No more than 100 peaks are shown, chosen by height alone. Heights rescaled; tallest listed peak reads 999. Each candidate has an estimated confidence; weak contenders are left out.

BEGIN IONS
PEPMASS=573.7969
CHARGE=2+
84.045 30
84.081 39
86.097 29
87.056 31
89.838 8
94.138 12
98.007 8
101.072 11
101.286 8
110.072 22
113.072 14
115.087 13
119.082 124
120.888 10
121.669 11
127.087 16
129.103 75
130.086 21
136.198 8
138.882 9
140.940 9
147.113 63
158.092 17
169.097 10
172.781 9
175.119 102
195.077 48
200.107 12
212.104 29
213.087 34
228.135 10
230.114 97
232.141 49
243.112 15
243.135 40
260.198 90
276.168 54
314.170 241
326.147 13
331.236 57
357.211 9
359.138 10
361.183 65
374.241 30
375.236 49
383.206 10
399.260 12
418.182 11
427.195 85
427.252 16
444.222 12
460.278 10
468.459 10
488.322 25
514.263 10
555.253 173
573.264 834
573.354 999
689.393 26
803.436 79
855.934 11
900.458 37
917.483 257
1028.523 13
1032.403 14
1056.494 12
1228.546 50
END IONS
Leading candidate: TQNNNSLVTR [confident, 99%]
PTMs: none
Formula: C45H79N17O18
Theoretical neutral mass: 1145.5789 Da
Explained intensity: 22%
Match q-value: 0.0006
Neutral mass: 1145.579 Da
Ion assignments: 84.045 = imm. Q-NH3 | 86.097 = imm. L/I | 87.056 = imm. N | 101.072 = imm. Q | 158.092 = y_1-NH3 | 175.119 = y_1 | 212.104 = b_2-H2O | 213.087 = b_2-NH3 | 230.114 = b_2 | 276.168 = y_2 | 326.147 = b_3-H2O | 375.236 = y_3 | 488.322 = y_4 | 514.263 = y_9-H2O++ | 689.393 = y_6 | 803.436 = y_7 | 900.458 = y_8-NH3 | 917.483 = y_8 | 1028.523 = y_9-NH3

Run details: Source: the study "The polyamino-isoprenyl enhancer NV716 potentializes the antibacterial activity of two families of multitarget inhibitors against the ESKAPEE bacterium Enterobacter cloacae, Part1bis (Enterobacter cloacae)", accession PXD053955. Derived from Enterobacter cloacae. Conditions of this sample: strain: ATCC 23355; material: cell lysate; extract: streptavidin enrichment of click-labelled proteins. The digest was prepared with trypsin. Mass spectrometer: Q Exactive Plus. Processing: isotope clusters collapsed and converted to charge 1; other peaks left as measured.